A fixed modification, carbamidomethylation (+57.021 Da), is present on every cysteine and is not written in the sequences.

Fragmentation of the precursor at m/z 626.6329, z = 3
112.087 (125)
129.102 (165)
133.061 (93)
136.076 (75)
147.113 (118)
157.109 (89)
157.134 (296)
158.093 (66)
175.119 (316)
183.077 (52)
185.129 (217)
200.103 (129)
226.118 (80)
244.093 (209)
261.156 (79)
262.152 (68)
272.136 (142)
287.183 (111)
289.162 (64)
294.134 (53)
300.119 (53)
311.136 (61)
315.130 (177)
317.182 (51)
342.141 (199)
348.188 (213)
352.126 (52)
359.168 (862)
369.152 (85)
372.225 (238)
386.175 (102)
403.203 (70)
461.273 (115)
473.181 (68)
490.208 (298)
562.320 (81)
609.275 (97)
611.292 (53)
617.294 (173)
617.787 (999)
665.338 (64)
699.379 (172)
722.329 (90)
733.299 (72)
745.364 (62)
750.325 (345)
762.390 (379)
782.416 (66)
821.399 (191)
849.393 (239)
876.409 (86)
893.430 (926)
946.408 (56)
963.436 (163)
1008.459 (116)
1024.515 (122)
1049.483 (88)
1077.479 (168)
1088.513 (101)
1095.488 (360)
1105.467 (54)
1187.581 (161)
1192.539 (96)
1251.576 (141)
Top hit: unassigned

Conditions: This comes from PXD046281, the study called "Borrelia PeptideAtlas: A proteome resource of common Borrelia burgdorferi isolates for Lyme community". Taxon: Borreliella burgdorferi. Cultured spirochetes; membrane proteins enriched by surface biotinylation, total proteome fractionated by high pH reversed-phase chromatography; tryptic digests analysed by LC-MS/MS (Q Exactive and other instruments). Sample details: run type: fraction series; strain: B31-5A4; extract: total proteome, high pH reversed-phase fractionation; fraction: fraction 1.